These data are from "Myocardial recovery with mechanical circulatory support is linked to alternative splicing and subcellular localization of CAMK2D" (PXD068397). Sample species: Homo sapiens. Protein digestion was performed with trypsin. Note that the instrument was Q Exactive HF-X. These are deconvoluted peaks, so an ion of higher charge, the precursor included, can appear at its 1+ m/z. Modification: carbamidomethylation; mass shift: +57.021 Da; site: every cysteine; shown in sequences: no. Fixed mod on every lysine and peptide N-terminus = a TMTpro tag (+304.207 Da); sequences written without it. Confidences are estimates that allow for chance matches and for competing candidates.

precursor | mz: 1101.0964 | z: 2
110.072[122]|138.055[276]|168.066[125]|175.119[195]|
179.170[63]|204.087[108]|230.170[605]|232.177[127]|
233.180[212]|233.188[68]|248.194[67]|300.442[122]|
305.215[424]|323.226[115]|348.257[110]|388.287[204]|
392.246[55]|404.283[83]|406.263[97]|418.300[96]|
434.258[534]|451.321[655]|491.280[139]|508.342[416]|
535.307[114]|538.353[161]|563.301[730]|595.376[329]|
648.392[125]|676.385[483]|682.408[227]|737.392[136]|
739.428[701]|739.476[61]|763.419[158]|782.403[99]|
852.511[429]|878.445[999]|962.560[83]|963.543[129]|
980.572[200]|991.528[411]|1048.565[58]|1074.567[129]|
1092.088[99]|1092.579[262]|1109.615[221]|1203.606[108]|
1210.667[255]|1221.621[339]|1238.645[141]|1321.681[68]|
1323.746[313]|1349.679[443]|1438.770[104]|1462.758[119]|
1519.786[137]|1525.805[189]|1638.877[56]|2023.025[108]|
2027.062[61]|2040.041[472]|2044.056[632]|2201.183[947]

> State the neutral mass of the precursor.
2200.178 Da. Working: subtract the proton mass 1.00728 from the m/z, then multiply by 2.

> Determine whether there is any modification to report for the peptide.
No, none.

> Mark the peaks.
- 305.22: tag ion
- 406.26: a1
- 434.26: b1
- 451.32: y1
- 508.34: y2
- 535.31: a2
- 563.30: b2
- 595.38: y3
- 648.39: a3
- 676.39: b3
- 682.41: y4
- 739.43: y5
- 763.42: b4
- 852.51: y6
- 878.45: b5
- 962.56: y7-H2O
- 963.54: y7-NH3
- 980.57: y7
- 991.53: b6
- 1074.57: b7-H2O
- 1092.09: precursor-H2O²⁺
- 1092.58: b7
- 1109.62: y8
- 1203.61: b8-H2O
- 1210.67: y9
- 1221.62: b8
- 1321.68: a9
- 1323.75: y10
- 1349.68: b9
- 1438.77: y11
- 1462.76: b10
- 1519.79: b11
- 1525.81: y12
- 1638.88: y13
- 2201.18: precursor

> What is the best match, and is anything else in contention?
EEISDLTEQLGSSGK
Conf.: 0.99
Lower-ranked matches: none found

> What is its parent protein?
Myosin-7 (MYH7, P12883), residues 1507 to 1521.

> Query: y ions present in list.
y1, y2, y3, y4, y5, y6, y7, y8, y9, y10, y11, y12 and y13.

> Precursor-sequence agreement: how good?
Calculated m/z: 1101.0933; error: +2.8 ppm.

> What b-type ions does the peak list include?
b1, b2, b3, b4, b5, b6, b7, b8, b9, b10 and b11.